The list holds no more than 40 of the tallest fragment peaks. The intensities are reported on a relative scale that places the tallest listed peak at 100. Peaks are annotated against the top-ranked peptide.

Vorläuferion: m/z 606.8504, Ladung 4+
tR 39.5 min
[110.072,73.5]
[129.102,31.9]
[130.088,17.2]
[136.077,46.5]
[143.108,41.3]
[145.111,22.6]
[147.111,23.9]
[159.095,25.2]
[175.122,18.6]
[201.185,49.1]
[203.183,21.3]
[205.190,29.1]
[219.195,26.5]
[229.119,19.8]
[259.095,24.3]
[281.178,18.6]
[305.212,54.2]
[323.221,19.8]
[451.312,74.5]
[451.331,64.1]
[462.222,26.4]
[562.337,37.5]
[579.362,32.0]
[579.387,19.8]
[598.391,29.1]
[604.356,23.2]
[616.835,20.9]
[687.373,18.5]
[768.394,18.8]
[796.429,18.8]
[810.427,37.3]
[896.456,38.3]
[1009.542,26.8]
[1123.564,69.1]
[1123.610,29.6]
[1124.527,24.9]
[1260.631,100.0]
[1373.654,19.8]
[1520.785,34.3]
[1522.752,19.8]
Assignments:
- 451.312: y1
- 579.387: y2
- 768.394: b4
- 896.456: b5
- 1009.542: b6
- 1123.564: b7
- 1260.631: b8
- 687.373: b9²⁺
- 1520.785: b10
- 810.427: b11²⁺
- 110.072: immonium H
Proposed peptide: (itraq8)-FNSDQLNHLFVLIQK(itraq8), 0.99
Monoisotopic mass: 2423.3786 Da | Precursor mass error: -2.5 ppm | Share of listed intensity explained: 38% | Cleavages seen: 10 of 14 | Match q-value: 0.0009 | Protein: ubiquitinyl hydrolase 1 (USP24, A0ABI7ZRG4) | Position in protein: 503-517 | Observed mass: 2423.372 Da

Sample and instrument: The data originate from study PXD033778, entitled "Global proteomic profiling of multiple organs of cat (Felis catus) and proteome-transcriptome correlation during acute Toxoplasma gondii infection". The sample was prepared from Felis catus. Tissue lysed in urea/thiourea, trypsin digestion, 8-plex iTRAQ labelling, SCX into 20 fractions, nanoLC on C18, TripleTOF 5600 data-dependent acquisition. The sample: time: 7 days post-infection. Enzyme: trypsin. Data acquired on TripleTOF 5600.